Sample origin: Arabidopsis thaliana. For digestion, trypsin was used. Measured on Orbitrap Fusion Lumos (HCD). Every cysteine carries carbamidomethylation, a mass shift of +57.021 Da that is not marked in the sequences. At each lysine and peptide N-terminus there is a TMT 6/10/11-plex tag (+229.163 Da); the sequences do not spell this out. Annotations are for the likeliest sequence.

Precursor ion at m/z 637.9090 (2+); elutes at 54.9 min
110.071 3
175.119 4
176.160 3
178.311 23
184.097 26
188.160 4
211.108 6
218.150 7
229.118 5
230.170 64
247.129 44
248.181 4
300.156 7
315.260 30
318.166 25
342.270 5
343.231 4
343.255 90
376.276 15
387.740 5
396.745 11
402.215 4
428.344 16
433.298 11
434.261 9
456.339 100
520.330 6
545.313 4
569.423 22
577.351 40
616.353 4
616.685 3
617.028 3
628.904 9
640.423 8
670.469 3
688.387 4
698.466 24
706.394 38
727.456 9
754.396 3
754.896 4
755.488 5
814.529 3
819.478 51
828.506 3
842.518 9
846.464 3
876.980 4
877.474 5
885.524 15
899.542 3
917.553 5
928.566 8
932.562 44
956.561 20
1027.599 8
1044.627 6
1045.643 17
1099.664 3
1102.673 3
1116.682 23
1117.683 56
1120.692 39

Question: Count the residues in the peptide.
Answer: Residue count: 8.

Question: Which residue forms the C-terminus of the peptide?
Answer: That is lysine (K).

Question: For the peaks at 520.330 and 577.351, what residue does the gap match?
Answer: Spacing 57.021 -> glycine (G), residue mass 57.021.

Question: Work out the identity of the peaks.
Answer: 376.28 [y1 +K], 433.30 [y2 +G], 520.33 [y3 +S], 577.35 [y4 +G], 706.39 [y5 +E], 819.48 [y6 +I], 932.56 [y7 +I], 343.26 [b1 +L], 456.34 [b2 +I], 569.42 [b3 +I], 698.47 [b4 +E], 755.49 [b5 +G], 842.52 [b6 +S], 899.54 [b7 +G], 688.39 [y5-H2O], 315.26 [a1], 428.34 [a2], 670.47 [a4], 814.53 [a6], 628.90 [parent-H2O++], 300.16 [int IEG], 230.17 [whole tag]

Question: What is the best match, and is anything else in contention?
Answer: LIIEGSGK
Conf.: 0.99

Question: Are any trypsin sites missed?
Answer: Zero.

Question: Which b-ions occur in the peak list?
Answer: b1, b2, b3, b4, b5, b6 and b7.